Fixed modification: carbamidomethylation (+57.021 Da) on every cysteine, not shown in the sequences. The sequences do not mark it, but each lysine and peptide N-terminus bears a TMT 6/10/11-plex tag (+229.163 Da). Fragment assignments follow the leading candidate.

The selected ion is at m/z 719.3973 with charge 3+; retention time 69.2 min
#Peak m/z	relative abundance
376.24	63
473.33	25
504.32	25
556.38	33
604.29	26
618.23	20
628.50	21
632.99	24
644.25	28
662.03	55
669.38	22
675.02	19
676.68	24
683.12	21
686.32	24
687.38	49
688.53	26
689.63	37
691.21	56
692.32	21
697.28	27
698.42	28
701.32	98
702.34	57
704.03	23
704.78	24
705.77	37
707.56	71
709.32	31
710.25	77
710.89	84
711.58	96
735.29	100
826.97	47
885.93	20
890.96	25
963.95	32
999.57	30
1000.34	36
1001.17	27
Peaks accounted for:
mz,ion
376.24,y1
504.32,y2
556.38,y7(2+)
662.03,y9(2+)
711.58,y10(2+)
885.93,y13(2+)
735.29,b5
826.97,b13(2+)
890.96,b14(2+)
Matches:
* GVAYDVPNPVFLEQK + a sodium ion in place of a proton (+21.982 Da) (site open) | 40%
* anything else | 60%

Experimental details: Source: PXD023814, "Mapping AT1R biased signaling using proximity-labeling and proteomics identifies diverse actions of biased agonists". Taxonomy: Homo sapiens. Conditions of this sample: material: cells (streptavidin-enriched proximity-labeled proteins); genotype: doxycycline-inducible AT1R-APEX overexpression; extract: biotin-streptavidin enrichment; method: TMT multiplexed labeling, Orbitrap. The proteins had been digested by trypsin. Peptide fragmentation: CID. MS2 resolution: low (0.5 m/z tolerance).